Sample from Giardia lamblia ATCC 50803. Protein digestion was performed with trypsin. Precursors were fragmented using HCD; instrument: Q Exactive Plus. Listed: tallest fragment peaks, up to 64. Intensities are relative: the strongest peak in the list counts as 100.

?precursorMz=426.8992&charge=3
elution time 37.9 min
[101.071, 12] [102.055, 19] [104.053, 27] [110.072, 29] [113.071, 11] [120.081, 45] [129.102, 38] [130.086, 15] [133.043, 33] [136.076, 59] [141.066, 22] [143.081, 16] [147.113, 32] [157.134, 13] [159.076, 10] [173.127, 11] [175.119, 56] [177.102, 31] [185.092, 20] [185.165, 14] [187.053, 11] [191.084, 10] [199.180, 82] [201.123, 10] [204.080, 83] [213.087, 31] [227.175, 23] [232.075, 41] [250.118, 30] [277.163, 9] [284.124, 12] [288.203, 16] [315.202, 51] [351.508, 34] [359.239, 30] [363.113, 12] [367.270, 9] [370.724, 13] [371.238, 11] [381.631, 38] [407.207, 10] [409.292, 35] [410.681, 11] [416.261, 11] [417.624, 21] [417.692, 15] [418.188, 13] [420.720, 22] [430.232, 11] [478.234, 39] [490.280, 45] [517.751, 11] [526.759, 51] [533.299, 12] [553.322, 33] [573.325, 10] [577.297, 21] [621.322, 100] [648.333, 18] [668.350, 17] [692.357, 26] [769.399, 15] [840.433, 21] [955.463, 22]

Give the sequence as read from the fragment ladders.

A precursor at m/z 426.8992 with charge 3+ means a neutral mass of 1277.676 Da.

y-ion ladder, read starting at the C-terminus, from H2O plus a proton (19.018):
y1 175.119: +156.101 = R
y2 288.203: +113.084 = L/I
y3 416.261: +128.058 = Q
y4 553.322: +137.061 = H
y5 668.350: +115.028 = D
y6 769.399: +101.049 = T
y7 840.433: +71.034 = A
y8 955.463: +115.030 = D
Mass difference, last y ion to MH+: 323.22 = an open gap

Combined: {323.22}DATDHQLR. These steps give only the mass of each gap. I and L are not distinguished.

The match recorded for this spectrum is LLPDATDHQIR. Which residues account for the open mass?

- LLP: calculated 323.221, observed 323.22
Peptide mass: 1277.673 Da (calculated).

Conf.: confident, 99%
Matched peaks: 199.180 -> a2; 175.119 -> y1; 526.759 -> y9²⁺; 478.234 -> y8²⁺; 351.508 -> y9³⁺; 553.322 -> y4; 110.072 -> immonium H; 227.175 -> b2; 420.720 -> y7²⁺; 955.463 -> y8; 840.433 -> y7; 668.350 -> y5; 288.203 -> y2; 769.399 -> y6; 284.124 -> internal PDA; 101.071 -> immonium Q; 517.751 -> y9-H2O²⁺; 416.261 -> y3; 277.163 -> y4²⁺
Apparently also in the isolation window: C(+57.02)AMMAIR, 2+, precursor 426.70. Ions: 232.075 -> b2; 359.239 -> y3; 363.113 -> b3; 490.280 -> y4; 621.322 -> y5; 692.357 -> y6